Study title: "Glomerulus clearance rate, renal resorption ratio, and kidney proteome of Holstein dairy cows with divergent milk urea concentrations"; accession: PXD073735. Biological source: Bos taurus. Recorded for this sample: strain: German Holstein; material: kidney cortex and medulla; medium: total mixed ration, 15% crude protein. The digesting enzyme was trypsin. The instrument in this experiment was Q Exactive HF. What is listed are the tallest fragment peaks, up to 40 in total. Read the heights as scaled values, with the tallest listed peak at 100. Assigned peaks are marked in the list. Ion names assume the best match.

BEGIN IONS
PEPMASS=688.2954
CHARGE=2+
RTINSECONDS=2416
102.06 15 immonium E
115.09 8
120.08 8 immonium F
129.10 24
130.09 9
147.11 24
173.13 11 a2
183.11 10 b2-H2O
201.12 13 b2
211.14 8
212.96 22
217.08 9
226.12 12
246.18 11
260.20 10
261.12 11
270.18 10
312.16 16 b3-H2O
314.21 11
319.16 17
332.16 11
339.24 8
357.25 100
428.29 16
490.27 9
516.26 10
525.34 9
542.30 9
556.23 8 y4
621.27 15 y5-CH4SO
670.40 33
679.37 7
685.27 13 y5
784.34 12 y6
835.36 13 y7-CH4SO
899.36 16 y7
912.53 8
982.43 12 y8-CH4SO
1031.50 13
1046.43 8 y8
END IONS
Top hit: LSEFDVEM(ox)SM(ox)R (almost certain, 99%)
Theoretical neutral mass: 1374.5796 Da
Mass error: -2.4 ppm
Explained intensity: 29%
Backbone bonds with an ion: 6 of 10
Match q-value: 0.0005
Source protein: Thimet oligopeptidase (THOP1, Q1JPJ8)
Position in protein: 105-115
Species: Bos taurus
Residues the ladder does not order: L1-S2, M8-R11